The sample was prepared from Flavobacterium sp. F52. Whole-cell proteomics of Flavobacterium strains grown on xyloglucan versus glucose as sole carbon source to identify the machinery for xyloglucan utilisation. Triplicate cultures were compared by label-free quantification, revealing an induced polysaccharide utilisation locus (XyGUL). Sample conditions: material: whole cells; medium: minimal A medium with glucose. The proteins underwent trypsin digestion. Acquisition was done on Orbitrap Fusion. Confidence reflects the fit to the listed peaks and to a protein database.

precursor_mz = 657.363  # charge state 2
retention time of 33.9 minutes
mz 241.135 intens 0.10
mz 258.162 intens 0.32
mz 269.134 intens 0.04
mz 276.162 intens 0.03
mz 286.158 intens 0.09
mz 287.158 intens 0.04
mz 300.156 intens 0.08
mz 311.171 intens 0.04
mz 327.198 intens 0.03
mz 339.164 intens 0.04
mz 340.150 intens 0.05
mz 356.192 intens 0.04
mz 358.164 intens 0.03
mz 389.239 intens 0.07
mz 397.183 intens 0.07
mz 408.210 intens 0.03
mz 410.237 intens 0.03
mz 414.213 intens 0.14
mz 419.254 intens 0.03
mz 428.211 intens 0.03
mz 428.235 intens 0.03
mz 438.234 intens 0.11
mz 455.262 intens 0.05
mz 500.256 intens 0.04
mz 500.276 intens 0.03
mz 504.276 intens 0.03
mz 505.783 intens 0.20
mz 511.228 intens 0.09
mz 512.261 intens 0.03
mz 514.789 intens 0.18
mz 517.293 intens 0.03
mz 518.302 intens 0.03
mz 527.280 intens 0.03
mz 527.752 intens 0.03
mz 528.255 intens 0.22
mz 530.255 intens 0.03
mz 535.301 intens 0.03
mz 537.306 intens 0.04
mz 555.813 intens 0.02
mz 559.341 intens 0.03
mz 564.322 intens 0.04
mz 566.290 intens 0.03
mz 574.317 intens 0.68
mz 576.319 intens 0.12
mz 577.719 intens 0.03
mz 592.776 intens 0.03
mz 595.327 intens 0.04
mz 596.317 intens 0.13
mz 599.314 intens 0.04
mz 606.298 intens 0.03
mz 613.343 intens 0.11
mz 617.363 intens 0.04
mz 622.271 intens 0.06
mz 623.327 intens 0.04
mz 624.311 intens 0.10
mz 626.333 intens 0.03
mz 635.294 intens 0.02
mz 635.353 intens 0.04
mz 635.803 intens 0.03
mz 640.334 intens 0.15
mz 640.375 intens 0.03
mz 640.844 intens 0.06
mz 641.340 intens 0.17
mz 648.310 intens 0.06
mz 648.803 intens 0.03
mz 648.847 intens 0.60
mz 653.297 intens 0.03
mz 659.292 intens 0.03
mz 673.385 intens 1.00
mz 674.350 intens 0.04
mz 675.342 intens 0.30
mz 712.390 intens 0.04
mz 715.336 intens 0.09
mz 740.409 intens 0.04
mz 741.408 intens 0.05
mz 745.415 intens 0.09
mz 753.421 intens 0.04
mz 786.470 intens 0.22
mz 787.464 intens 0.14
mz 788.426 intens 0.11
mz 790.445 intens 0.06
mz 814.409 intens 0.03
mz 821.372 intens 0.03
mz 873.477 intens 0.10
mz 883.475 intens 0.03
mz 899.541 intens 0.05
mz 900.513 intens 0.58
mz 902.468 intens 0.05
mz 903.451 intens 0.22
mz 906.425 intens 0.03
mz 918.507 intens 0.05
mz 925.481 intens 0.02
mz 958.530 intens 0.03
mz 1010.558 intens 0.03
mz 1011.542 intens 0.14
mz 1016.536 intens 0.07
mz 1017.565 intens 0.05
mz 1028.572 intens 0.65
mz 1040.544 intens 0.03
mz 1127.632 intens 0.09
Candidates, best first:
1. WVQNIVGQIEK, probability 0.99
Mods: none
Elemental formula: C60H96N16O17
Intensity explained: 62%
Bonds covered: 8 of 10
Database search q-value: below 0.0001
Precursor neutral mass: 1312.711 Da
Order taken from the database: I9-K11
Fragment matches: 258.162 a2 | 286.158 b2 | 356.192 int(QNI) | 389.239 y3 | 397.183 b3-NH3 | 414.213 b3 | 428.211 int(GQIE) | 455.262 int(VQNI) | 500.276 y4-NH3 | 505.783 y9-H2O^2 | 511.228 b4-NH3 | 514.789 y9^2 | 517.293 y4 | 528.255 b4 | 555.813 y10-NH3^2 | 564.322 y10^2 | 574.317 y5 | 613.343 a5 | 623.327 b5-H2O | 624.311 b5-NH3 | 641.340 b5 | 648.847 p-NH3^2 | 673.385 y6 | 740.409 b6 | 786.470 y7 | 900.513 y8 | 925.481 b8 | 1010.558 y9-H2O | 1011.542 y9-NH3 | 1028.572 y9 | 1127.632 y10